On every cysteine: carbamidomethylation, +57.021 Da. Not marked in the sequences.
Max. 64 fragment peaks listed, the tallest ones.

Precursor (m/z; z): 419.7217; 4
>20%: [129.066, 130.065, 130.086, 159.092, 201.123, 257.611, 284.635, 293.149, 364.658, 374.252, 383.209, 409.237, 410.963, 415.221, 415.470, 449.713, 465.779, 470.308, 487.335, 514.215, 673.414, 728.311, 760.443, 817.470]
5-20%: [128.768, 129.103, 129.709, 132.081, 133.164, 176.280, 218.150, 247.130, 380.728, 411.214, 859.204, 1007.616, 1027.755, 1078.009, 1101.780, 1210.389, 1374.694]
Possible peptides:
1. EQHHVDLGSWLRAK, 0.99
PTMs: none
Theoretical neutral mass: 1674.8590 Da
Intensity explained: 64%
Bond coverage: 7 of 13
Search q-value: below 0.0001
Protein match: Glucosylceramidase (LOC113503017, A0A7E5WJU5)
Position in protein: 370-383
Species: Trichoplusia ni
Order not fixed by the main ion series: E1-D6, A13-K14
Marked peaks:
129.10 → y1-H2O
130.09 → y1-NH3
159.09 → immonium W
201.12 → y2-NH3
218.15 → y2
257.61 → b4-H2O^2
364.66 → b6-H2O^2
374.25 → y3
380.73 → y6^2
409.24 → y7^2
415.22 → prec-H2O^4
415.47 → prec-NH3^4
449.71 → b8-H2O^2
465.78 → y8^2
470.31 → y4-NH3
487.34 → y4
514.22 → b4-H2O
673.41 → y5
728.31 → b6-H2O
760.44 → y6
817.47 → y7

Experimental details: In terms of species, the sample is from Trichoplusia ni. Recorded for this sample: strain: High Five cells; material: purified recombinant human UBR4/KCMF1/CALM1 complex with copurified insect proteins; extract: HisTrap affinity and size-exclusion purification. The enzyme used for digestion was trypsin. Measured on Orbitrap Exploris 480 (HCD).